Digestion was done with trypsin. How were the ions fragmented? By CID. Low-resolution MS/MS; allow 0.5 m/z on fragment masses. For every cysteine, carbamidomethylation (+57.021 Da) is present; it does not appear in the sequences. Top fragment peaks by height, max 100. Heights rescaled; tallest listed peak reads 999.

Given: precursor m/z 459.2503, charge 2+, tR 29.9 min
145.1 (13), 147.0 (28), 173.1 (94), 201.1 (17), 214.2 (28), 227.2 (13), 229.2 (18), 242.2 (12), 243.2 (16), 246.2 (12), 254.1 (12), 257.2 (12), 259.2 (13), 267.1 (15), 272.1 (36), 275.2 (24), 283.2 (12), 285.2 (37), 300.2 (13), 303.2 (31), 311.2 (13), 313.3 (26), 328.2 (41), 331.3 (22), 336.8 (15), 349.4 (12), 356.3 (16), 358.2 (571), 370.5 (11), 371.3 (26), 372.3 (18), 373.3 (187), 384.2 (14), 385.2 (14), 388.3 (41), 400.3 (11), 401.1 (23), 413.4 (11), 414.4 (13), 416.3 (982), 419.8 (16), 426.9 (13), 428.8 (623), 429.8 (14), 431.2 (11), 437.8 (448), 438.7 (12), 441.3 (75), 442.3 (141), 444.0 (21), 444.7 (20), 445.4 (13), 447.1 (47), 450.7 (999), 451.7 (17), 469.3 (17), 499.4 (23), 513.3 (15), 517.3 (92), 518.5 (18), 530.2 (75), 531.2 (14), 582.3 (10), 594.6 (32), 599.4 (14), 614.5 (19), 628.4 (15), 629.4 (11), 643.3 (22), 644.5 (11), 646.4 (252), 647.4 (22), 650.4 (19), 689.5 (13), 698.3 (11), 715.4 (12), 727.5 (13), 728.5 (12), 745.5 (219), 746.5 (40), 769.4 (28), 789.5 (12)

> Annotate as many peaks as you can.
y1 (147.0) | y2 (275.2) | y3 (388.3) | y4 (517.3) | y5 (646.4) | y6 (745.5) | b1 (173.1) | b2 (272.1) | b3 (401.1) | b4 (530.2) | b5 (643.3) | y3-NH3 (371.3) | y4-H2O (499.4) | a3 or y6^2 (373.3) | p-H2O^2 (450.7) | b4 13C (531.2) | b5 13C (644.5) | y5 13C (647.4) | y6 13C (746.5)

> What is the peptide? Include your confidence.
{"(carb)-EVEELKK": "strong"}

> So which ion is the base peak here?
m/z 450.7 is p-H2O^2: the whole peptide after loss of water.

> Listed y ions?
y1, y2, y3, y4, y5 and y6.

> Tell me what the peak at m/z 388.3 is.
The ion observed at m/z 388.3 is y3. It represents the last 3 residues (LKK), charge 1+.

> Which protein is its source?
Bifunctional protein FolD (folD, P54382), residues 22 to 28.